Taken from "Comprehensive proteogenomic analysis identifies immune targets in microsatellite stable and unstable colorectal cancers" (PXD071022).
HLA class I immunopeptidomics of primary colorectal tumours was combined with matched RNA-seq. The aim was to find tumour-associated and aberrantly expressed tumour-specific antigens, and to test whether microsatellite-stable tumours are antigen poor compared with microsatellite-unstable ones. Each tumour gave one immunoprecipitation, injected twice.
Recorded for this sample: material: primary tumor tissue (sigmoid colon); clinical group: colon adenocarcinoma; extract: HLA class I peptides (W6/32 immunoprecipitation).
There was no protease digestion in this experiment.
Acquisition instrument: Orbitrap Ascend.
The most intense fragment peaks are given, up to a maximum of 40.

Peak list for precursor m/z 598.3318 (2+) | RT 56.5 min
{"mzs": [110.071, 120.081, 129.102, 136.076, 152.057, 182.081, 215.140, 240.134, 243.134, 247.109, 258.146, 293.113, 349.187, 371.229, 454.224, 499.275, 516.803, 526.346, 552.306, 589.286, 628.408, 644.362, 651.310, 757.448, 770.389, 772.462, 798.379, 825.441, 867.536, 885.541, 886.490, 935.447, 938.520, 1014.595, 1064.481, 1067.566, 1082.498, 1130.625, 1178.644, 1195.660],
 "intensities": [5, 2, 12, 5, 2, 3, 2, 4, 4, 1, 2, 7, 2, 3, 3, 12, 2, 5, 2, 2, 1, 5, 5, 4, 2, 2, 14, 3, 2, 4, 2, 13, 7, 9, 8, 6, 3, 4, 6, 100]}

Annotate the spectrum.
y1+: 182.081
y4+: 552.306
y7+: 825.441
y8+: 938.520
y9+: 1067.566
b2+: 258.146
b3+: 371.229
b6+: 644.362
b7+: 772.462
b8+: 885.541
b9+: 1014.595
y2-H2O+: 293.113
b2-H2O+: 240.134
b8-H2O+: 867.536
b9-NH3++: 499.275
precursor+: 1195.660
imm. Y: 136.076

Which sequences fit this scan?
KELSSVKLEY [99%]
Probably co-isolated: RYTTEFHEL (2+, m/z 598.29): b5+ 651.310, b6+ 798.379, b7+ 935.447, b8+ 1064.481